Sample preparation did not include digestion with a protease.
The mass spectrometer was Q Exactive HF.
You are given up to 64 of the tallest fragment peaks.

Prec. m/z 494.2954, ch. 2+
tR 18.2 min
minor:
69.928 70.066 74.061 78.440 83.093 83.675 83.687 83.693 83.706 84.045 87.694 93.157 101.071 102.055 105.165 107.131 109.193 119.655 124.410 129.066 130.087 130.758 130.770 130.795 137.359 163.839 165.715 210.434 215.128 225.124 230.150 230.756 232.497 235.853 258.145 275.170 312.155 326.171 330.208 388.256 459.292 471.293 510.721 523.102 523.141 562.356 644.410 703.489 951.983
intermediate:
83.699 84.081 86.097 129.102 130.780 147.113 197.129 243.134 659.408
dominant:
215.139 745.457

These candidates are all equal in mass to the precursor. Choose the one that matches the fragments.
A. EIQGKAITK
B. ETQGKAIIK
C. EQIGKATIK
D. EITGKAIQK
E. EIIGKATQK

Answer: D (EITGKAIQK).

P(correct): 0.99
Annotated peaks:
imm. T 74.061
imm. E-H2O 84.045
imm. K-NH3 84.081
imm. L/I 86.097
imm. Q 101.071
a1 102.055
y1-H2O 129.102
y1-NH3 130.087
y1 147.113
a2 215.139
b2-H2O 225.124
y4++ 230.150
b2 243.134
y2-NH3 258.145
y2 275.170
b3-H2O 326.171
y3 388.256
y4 459.292
y6 644.410
y7 745.457